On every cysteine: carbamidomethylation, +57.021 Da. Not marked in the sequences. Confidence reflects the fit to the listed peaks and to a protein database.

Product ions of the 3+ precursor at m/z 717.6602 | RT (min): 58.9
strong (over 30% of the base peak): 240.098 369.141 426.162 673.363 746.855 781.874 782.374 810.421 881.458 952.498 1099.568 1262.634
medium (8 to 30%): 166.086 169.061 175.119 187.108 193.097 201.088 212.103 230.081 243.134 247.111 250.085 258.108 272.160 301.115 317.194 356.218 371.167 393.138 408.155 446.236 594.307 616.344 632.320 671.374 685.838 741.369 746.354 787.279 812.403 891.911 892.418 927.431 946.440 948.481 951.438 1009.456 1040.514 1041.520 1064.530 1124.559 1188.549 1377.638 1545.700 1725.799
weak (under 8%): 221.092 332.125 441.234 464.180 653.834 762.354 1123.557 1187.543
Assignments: y1 (175.12) | y3 (317.19) | y4 (446.24) | y6 (616.34) | y7 (673.36) | y8 (810.42) | y9 (881.46) | y9²⁺ (441.23) | y10 (952.50) | y11 (1099.57) | y12 (1262.63) | y14²⁺ (746.35) | y15²⁺ (781.87) | y16 (1725.80) | y17²⁺ (891.91) | b2 (169.06) | b3 (240.10) | b4 (369.14) | b5 (426.16) | y15-NH3 (1545.70) | b5-H2O (408.16) | a3 (212.10) | internal-GY-CO (193.10) | internal-AE (201.09) | internal-GY (221.09) | internal-IE (243.13) | internal-AEG (258.11) | internal-AND (301.12) | internal-NDY (393.14) | internal-YAND (464.18)
Peptide call: AN[Ammonia-loss]AEGYANDYFAAHGGIEAAR (prob. 40%)
Neutral mass: 2149.959 Da

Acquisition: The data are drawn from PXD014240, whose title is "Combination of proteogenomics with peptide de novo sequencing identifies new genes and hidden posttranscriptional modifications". Sampled organism(s): Sordaria macrospora. Sample details: strain: R19027 (wild type); genotype: wild type; genome: PRJNA391581; material: mycelium; time: 7 days; medium: BMM liquid medium; method: trypsin digestion, pH 8. The peptides result from digestion with trypsin.